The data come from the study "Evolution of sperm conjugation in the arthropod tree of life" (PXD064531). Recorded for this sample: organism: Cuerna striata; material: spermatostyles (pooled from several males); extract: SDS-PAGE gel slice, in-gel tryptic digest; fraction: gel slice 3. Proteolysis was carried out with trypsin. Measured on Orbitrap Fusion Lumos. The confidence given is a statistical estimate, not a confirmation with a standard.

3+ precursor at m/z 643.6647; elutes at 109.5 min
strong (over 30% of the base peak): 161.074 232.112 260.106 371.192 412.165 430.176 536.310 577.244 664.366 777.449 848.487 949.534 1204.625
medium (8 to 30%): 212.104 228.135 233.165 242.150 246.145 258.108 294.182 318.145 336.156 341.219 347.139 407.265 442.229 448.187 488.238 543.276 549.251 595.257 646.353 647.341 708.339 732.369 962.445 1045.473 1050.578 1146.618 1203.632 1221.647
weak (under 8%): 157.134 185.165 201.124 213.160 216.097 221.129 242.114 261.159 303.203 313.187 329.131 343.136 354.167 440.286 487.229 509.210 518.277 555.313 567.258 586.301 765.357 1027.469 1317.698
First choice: (cam)-MASTFIGNTTAIQELFK
Confidence: 0.65
Also possible: M(cam)ASTFIGNTTAIQELFK, probability 0.10; none of these, probability 0.25
Localization is not certain.
Neutral mass: 1927.972 Da
Annotation under the best match:
* 294.182 = y2
* 407.265 = y3
* 536.310 = y4
* 664.366 = y5
* 777.449 = y6
* 848.487 = y7
* 949.534 = y8
* 1050.578 = y9
* 1221.647 = y11
* 260.106 = b2
* 347.139 = b3
* 448.187 = b4
* 595.257 = b5
* 708.339 = b6
* 765.357 = b7
* 646.353 = y5-18
* 647.341 = y5-17
* 1146.618 = y10-18
* 1203.632 = y11-18
* 1204.625 = y11-17
* 1317.698 = y12-17
* 329.131 = b3-18
* 430.176 = b4-18
* 577.244 = b5-18
* 962.445 = b9-18
* 161.074 = a1
* 232.112 = a2
* 567.258 = a5
* 216.097 = NT internal
* 233.165 = FI-28 internal
* 242.150 = IQ internal
* 258.108 = QE internal
* 261.159 = FI internal
* 313.187 = AIQ internal
* 318.145 = STF-18 internal
* 336.156 = STF internal
* 371.192 = IQE internal
* 442.229 = AIQE internal